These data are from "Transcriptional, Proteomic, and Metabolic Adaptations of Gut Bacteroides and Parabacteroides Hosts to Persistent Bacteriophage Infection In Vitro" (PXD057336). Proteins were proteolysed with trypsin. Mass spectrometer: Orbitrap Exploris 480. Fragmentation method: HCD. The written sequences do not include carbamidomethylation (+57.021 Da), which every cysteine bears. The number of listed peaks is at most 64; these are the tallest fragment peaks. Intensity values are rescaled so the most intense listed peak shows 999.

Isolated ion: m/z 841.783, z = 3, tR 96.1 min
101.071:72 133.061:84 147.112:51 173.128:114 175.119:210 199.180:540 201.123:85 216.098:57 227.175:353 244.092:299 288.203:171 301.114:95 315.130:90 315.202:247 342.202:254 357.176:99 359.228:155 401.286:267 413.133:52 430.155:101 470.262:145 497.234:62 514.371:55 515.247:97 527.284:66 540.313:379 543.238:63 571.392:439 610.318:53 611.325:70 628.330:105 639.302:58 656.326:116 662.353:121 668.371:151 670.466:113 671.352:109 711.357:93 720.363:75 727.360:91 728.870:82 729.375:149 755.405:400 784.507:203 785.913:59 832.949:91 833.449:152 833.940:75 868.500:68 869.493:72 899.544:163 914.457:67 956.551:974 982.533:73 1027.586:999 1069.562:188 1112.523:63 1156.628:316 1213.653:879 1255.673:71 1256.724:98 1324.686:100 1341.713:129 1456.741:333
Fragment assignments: 755.405 y9, 540.313 y6, 315.202 y3, 1069.562 y12, 668.371 y8, 729.375 b7, 173.128 a2, 628.330 b6, 357.176 int. IDQ, 515.247 b5, 315.130 int. DQA, 201.123 b2, 982.533 y11, 101.071 immonium Q, 1255.673 y14, 914.457 b9, 497.234 b5-H2O, 216.098 int. SGA, 610.318 b6-H2O, 147.112 y1
First choice: SIDQALTGQIAGLSVSNISGAPGAPAK [0.99]
Chemical formula: C108H183N31O38 | Calculated mass: 2522.3340 Da | Cleavages seen: 13 of 26 | Measured neutral mass: 2522.327 Da | Residues the ladder does not order: S1-I2, D3-A5, G8-Q9, I10-L13, S14-V15, N17-I18, G20-A21, P22-A24, P25-A26
Probably mixed in: LLDQGEAGDNVGLLLR, 2+, precursor 841.95. Ions: 175.119 y1, 227.175 b2, 288.203 y2, 342.202 b3, 401.286 y3, 470.262 b4, 514.371 y4, 527.284 b5, 571.392 y5, 656.326 b6, 727.360 b7, 784.507 y7, 956.551 y9, 1027.586 y10, 1112.523 b11, 1156.628 y11, 1213.653 y12, 1341.713 y13, 1456.741 y14